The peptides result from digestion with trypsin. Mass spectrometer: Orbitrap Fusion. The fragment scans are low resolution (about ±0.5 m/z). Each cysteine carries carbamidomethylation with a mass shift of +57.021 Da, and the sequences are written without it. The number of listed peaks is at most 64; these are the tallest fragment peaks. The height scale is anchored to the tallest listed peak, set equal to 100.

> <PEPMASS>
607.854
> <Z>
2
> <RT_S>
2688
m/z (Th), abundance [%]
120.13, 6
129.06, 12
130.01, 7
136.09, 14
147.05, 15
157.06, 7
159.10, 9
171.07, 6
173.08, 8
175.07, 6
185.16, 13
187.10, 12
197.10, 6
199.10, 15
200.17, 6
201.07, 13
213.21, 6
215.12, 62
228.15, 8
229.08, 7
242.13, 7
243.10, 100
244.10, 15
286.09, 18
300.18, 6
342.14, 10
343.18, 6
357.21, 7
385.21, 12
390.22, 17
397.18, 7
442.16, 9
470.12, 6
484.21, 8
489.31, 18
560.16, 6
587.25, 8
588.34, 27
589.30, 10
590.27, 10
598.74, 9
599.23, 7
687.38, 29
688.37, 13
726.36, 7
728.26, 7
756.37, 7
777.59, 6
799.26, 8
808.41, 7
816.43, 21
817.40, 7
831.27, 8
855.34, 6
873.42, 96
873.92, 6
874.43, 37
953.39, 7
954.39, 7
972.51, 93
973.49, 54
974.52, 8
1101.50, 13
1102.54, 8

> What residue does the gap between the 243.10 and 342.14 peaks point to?
The residue matching the gap of 99.04 is valine (V), residue mass 99.07.

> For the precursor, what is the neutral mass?
That works out to 1213.693 Da: (m/z − 1.00728) × 2.

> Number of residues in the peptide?
Length: 12 residues.

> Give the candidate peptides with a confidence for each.
LEVGEVVVGSVK
Probability correct: 99%

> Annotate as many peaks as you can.
* 129.06 = y1-H2O
* 147.05 = y1
* 215.12 = a2
* 228.15 = y2-H2O
* 243.10 = b2
* 342.14 = b3
* 390.22 = y4
* 489.31 = y5
* 588.34 = y6
* 589.30 = y6 M+1
* 598.74 = prec-H2O 2+
* 687.38 = y7
* 688.37 = y7 M+1
* 726.36 = b7
* 808.41 = b8-NH3
* 816.43 = y8
* 817.40 = y8 M+1
* 855.34 = y9-H2O
* 873.42 = y9
* 972.51 = y10
* 973.49 = y10 M+1
* 1101.50 = y11
* 1102.54 = y11 M+1

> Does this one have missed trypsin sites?
It has none.

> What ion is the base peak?
Peak at m/z 243.10, assigned b2: the first 2 residues (LE), charge 1+.